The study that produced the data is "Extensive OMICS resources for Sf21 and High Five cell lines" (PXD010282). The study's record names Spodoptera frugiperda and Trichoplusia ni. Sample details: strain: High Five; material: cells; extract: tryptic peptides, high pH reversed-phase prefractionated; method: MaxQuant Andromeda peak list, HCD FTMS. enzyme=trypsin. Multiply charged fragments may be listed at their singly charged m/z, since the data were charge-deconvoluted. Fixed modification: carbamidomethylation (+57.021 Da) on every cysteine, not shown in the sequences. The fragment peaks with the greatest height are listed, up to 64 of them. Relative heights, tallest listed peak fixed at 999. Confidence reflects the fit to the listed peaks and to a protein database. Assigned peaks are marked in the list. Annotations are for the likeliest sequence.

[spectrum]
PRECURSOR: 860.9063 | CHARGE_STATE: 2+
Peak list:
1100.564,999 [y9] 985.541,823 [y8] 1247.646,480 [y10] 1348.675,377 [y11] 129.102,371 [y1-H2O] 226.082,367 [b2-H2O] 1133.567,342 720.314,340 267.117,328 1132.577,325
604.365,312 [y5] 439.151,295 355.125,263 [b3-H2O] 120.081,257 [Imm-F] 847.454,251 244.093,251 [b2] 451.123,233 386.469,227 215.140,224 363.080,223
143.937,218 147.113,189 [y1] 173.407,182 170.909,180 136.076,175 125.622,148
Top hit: ENETFDSFFTDIKK
Confidence in the match: secure
Molecular formula: C78H113N17O27; Monoisotopic mass: 1719.7992 Da; Matched intensity: 56%; Bonds covered: 7 of 13; Species: Trichoplusia ni